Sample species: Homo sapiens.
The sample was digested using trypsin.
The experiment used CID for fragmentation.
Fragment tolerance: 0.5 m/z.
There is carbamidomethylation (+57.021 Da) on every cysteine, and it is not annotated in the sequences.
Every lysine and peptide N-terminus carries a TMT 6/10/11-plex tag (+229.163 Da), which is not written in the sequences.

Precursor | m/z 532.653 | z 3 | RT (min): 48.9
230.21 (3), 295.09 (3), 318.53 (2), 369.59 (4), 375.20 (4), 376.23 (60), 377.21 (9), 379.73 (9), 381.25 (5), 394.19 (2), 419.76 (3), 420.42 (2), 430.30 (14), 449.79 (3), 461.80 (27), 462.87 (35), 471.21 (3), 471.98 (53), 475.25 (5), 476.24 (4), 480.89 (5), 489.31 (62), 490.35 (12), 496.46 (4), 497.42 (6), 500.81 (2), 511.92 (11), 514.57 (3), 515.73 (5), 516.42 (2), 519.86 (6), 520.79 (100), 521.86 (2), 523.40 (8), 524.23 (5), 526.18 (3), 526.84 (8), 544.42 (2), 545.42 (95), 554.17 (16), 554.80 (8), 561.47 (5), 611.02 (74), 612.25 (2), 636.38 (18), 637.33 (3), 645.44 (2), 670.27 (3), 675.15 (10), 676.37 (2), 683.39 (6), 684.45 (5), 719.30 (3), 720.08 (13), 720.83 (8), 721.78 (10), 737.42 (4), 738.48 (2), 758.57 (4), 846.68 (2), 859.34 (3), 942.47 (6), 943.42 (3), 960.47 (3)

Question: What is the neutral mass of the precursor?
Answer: Result 1594.937 Da; calc: (m/z − 1.00728) × 3.

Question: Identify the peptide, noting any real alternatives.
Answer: {"SAEQLTTFLK": "98%"}

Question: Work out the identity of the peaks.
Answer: 376.23 (y1) | 377.21 (y1+i) | 379.73 (b5(2+)) | 419.76 (y5(2+)) | 430.30 (b6(2+)) | 471.98 (b7-H2O(2+)) | 489.31 (y2) | 490.35 (y2+i) | 545.42 (b8-H2O(2+)) | 554.17 (b8(2+)) | 611.02 (b9(2+)) | 636.38 (y3) | 637.33 (y3+i) | 645.44 (b4) | 737.42 (y4) | 738.48 (y4+i) | 758.57 (b5) | 859.34 (b6) | 960.47 (b7)

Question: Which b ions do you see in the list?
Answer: b4, b5, b6, b7, b8 and b9.